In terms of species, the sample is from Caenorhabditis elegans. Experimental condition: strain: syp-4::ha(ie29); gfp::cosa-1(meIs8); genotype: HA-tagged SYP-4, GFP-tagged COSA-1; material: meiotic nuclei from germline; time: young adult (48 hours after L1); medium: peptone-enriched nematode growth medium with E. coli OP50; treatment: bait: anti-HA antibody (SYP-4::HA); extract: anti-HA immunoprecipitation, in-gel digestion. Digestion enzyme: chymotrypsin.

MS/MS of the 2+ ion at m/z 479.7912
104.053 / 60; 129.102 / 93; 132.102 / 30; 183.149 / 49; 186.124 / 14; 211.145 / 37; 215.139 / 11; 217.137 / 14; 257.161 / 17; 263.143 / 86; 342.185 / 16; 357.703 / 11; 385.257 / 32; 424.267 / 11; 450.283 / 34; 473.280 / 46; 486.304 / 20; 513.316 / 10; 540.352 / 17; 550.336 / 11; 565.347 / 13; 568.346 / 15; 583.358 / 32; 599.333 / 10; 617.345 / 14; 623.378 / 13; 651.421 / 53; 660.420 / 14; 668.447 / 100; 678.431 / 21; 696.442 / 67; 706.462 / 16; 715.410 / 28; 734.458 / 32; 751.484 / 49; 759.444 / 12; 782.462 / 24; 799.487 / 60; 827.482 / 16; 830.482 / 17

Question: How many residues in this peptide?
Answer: It has 9 residues.

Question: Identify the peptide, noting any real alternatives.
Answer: KAGKTPIML (prob. 99%)

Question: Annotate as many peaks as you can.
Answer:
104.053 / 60 imm M; 129.102 / 93 ?; 132.102 / 30 y1; 183.149 / 49 ?; 186.124 / 14 ?; 211.145 / 37 ?; 215.139 / 11 ?; 217.137 / 14 ?; 257.161 / 17 b3; 263.143 / 86 y2; 342.185 / 16 internal PIM; 357.703 / 11 ?; 385.257 / 32 b4; 424.267 / 11 ?; 450.283 / 34 ?; 473.280 / 46 y4; 486.304 / 20 b5; 513.316 / 10 ?; 540.352 / 17 ?; 550.336 / 11 ?; 565.347 / 13 b6-H2O; 568.346 / 15 ?; 583.358 / 32 b6; 599.333 / 10 ?; 617.345 / 14 ?; 623.378 / 13 ?; 651.421 / 53 ?; 660.420 / 14 ?; 668.447 / 100 a7; 678.431 / 21 b7-H2O; 696.442 / 67 b7; 706.462 / 16 ?; 715.410 / 28 ?; 734.458 / 32 ?; 751.484 / 49 ?; 759.444 / 12 y7; 782.462 / 24 ?; 799.487 / 60 a8; 827.482 / 16 b8; 830.482 / 17 y8

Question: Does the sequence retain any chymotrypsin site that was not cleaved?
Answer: Count: 0.